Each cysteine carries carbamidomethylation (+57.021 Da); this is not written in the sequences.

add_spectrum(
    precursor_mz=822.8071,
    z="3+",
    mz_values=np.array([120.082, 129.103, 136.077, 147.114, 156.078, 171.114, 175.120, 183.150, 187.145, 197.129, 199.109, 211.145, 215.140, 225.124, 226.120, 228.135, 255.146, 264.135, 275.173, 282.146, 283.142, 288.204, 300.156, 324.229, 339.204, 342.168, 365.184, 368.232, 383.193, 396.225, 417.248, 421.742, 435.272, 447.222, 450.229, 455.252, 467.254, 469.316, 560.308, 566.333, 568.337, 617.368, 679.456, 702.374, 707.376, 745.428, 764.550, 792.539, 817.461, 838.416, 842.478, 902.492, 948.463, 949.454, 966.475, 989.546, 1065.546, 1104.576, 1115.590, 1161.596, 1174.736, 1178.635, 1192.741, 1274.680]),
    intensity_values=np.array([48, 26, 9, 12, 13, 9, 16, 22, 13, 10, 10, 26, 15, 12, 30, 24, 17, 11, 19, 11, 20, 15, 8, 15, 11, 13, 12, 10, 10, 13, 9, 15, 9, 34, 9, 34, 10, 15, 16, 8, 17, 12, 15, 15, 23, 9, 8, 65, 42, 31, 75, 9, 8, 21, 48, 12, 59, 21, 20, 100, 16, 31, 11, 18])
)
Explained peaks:
175.120	y1+
288.204	y2+
417.248	y3+
617.368	y5+
745.428	y6+
842.478	y7+
421.742	y7++
989.546	y8+
1104.576	y9+
1161.596	y10+
1274.680	y11+
469.316	b4+
679.456	b6+
792.539	b7+
1192.741	b11+
339.204	b3-NH3+
275.173	b5-NH3++
1174.736	b11-H2O+
282.146	int(PTT-H2O)
300.156	int(PTT)
324.229	int(LPI)
120.082	imm F
Best hit: KLNLPILPTTTIGS(fo)FPQTVELR
Conf.: 90%
Alternatives: none
Calculated monoisotopic mass: 2465.3894 Da | Backbone bonds with an ion: 13 of 21 | Order taken from the database: K1-L4, P5-I6, P8-T11, T18-V19

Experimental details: Sample: Arabidopsis thaliana. Experimental condition: strain: Col-0; genotype: wild type; material: seedlings (cotyledons); treatment: none (no lincomycin); time: 6 days after sowing; extract: soluble protein fraction. Cleaved with trypsin. The instrument was Q Exactive.